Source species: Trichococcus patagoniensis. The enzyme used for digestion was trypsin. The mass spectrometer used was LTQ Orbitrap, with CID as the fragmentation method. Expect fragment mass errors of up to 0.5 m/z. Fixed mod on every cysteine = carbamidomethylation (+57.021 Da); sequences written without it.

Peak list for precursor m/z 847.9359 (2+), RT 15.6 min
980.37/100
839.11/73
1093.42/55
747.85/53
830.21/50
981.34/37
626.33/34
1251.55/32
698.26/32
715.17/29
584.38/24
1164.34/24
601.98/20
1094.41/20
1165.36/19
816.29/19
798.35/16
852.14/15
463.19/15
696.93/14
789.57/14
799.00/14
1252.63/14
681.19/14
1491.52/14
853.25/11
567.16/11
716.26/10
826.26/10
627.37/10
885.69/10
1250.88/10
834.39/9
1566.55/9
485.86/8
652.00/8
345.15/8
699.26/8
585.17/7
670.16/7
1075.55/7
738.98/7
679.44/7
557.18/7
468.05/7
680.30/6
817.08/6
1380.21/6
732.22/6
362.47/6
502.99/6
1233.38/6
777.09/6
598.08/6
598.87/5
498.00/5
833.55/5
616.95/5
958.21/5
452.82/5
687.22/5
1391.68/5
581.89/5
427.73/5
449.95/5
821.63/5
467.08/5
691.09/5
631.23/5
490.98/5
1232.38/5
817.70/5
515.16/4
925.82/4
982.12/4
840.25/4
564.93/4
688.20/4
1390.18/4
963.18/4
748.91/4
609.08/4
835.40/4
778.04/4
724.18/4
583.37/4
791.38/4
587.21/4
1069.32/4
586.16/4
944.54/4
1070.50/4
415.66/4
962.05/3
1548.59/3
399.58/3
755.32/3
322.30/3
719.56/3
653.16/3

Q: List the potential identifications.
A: VTNESAIKPEYTGTGK (prob. 99%)

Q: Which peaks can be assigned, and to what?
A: y5 = 463.19 | a5 = 502.99 | b6 = 601.98 | y6-NH3 = 609.08 | y6 or y12(2+) = 626.33 | a7 = 687.22 | b7-NH3 = 698.26 | b7-NH3 13C = 699.26 | b7 = 715.17 | b7 13C = 716.26 | y14(2+) = 747.85 | y7 = 755.32 | y15(2+) = 798.35 | b8-NH3 = 826.26 | precursor-H2O(2+) = 839.11 | y8 = 852.14 | y9 = 980.37 | y9 13C = 981.34 | b10 = 1069.32 | y10-H2O = 1075.55 | y10 = 1093.42 | y10 13C = 1094.41 | y11 = 1164.34 | y11 13C = 1165.36 | b11 = 1232.38 | y12 = 1251.55 | y12 13C = 1252.63 | b14 = 1491.52 | b15 = 1548.59

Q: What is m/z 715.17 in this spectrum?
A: m/z: 715.17 | Ion: b7 | Description: the first 7 residues (VTNESAI), charge 1+

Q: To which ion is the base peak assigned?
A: Assignment for m/z 980.37: y9, i.e. the last 9 residues (KPEYTGTGK), charge 1+.

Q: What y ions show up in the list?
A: y5, y7, y8, y9, y10, y11, y12, y14 and y15.